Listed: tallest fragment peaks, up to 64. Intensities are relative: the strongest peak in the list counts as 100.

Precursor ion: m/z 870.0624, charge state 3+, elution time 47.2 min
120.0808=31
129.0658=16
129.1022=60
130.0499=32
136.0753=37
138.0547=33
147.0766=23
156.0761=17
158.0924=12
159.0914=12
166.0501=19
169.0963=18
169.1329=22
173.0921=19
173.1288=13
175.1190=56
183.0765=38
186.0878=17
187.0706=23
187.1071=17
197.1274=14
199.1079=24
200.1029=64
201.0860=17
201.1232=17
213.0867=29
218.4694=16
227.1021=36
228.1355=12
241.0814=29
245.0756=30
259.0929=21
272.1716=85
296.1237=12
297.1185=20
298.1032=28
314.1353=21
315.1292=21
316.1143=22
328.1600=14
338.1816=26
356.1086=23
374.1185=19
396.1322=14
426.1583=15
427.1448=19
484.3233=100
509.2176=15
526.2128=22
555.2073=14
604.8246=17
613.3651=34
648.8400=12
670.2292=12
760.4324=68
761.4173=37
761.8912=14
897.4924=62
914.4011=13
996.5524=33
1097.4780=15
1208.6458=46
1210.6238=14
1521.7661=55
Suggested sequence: AQQGEEEDEAPESPDVHFEPVIR
Confidence in the match: 0.90
PTMs: none | Calculated monoisotopic mass: 2607.1725 Da | Error: -2.7 ppm | Observed mass: 2607.165 Da | Order not fixed by the main ion series: A1-Q2, G4-A10, P11-S13, P14-D15, P20-I22
Marked peaks: 120.08: imm(F), 158.09: y1-17, 175.12: y1, 183.08: b2-17, 200.10: b2, 296.12: PES-18 internal, 297.12: QGE-18 internal, 298.10: GEE-18 internal, 314.14: PES internal, 315.13: QGE internal, 316.11: GEE internal, 328.16: b3, 356.11: EED-18 internal, 374.12: EED internal, 484.32: y4, 526.21: PESPD internal, 604.82: y10^2, 613.37: y5, 760.43: y6, 897.49: y7, 996.55: y8, 1208.65: y10, 1521.77: y13

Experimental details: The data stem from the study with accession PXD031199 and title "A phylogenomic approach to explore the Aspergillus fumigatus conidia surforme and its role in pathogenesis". The sample: material: conidial surface peptides (trypsin shaving); medium: potato dextrose agar. The peptides result from digestion with trypsin. The data come from Q Exactive HF.